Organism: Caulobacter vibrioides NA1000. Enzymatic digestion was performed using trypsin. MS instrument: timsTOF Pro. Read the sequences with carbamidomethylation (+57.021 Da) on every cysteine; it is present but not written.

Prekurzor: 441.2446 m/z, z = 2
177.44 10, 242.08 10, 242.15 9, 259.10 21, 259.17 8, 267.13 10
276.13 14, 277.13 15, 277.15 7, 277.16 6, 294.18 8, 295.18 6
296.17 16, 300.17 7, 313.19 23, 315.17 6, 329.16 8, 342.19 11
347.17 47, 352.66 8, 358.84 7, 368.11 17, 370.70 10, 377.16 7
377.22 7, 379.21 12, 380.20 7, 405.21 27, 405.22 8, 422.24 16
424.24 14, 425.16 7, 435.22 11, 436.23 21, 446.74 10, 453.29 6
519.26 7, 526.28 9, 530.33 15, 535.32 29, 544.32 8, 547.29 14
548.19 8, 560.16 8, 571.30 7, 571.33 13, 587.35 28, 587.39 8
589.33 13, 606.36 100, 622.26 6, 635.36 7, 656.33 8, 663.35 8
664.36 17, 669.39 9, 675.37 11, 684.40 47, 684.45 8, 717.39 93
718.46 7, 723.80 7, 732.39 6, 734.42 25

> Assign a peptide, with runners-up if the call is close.
FQALQFK
Chance of being right: 98%

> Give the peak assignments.
y5 = 606.36; y6-NH3 = 717.39; b3 = 347.17; y4 = 535.32; y6 = 734.42; internal QAL = 313.19; b2-NH3 = 259.10; y3 = 422.24; b2 = 276.13; y5-NH3 = 589.33; internal LQ = 242.15; b3-H2O = 329.16; y3-NH3 = 405.22; y2 = 294.18; y2-NH3 = 277.15

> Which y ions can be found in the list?
y2, y3, y4, y5 and y6.

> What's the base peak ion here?
Ion: y5. m/z: 606.36. Corresponds to the last 5 residues (ALQFK), charge 1+.

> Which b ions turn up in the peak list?
b2 and b3.